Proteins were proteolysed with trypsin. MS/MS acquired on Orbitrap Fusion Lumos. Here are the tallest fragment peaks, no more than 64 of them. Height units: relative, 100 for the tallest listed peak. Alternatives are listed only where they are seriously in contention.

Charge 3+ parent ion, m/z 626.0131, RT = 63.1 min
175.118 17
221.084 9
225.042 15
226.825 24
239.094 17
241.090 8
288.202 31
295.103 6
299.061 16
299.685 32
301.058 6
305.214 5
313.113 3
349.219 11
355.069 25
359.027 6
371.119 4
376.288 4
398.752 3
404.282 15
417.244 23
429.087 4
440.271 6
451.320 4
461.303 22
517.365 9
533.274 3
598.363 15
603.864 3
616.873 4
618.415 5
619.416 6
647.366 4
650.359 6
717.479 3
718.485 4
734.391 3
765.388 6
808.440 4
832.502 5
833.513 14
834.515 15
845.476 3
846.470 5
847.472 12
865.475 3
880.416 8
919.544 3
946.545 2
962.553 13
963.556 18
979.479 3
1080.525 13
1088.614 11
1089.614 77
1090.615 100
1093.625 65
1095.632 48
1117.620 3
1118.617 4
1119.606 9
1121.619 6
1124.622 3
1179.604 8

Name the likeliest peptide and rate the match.
(+304.21)-GVHVVTVN(+0.98)DYLAQR [high]

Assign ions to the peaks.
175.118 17 y1
221.084 9 ?
225.042 15 ?
226.825 24 ?
239.094 17 ?
241.090 8 ?
288.202 31 ?
295.103 6 ?
299.061 16 ?
299.685 32 b3++
301.058 6 ?
305.214 5 whole tag
313.113 3 ?
349.219 11 b4++
355.069 25 ?
359.027 6 ?
371.119 4 ?
376.288 4 ?
398.752 3 b5++
404.282 15 ?
417.244 23 ?
429.087 4 ?
440.271 6 b6-H2O++
451.320 4 ?
461.303 22 b2
517.365 9 ?
533.274 3 ?
598.363 15 b3
603.864 3 ?
616.873 4 ?
618.415 5 ?
619.416 6 ?
647.366 4 ?
650.359 6 y5
717.479 3 ?
718.485 4 ?
734.391 3 ?
765.388 6 y6
808.440 4 ?
832.502 5 ?
833.513 14 ?
834.515 15 ?
845.476 3 ?
846.470 5 ?
847.472 12 ?
865.475 3 ?
880.416 8 y7
919.544 3 ?
946.545 2 ?
962.553 13 ?
963.556 18 ?
979.479 3 y8
1080.525 13 y9
1088.614 11 ?
1089.614 77 ?
1090.615 100 ?
1093.625 65 b8-H2O
1095.632 48 ?
1117.620 3 ?
1118.617 4 ?
1119.606 9 ?
1121.619 6 ?
1124.622 3 ?
1179.604 8 y10

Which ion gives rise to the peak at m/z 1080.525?
Ion y9 is the peak at m/z 1080.525: the last 9 residues (TVNDYLAQR), charge 1+.

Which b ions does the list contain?
b2, b3, b4 and b5.

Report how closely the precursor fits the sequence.
The theoretical m/z is 626.0131, which gives an error of 0.0 ppm.

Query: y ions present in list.
y1, y5, y6, y7, y8, y9 and y10.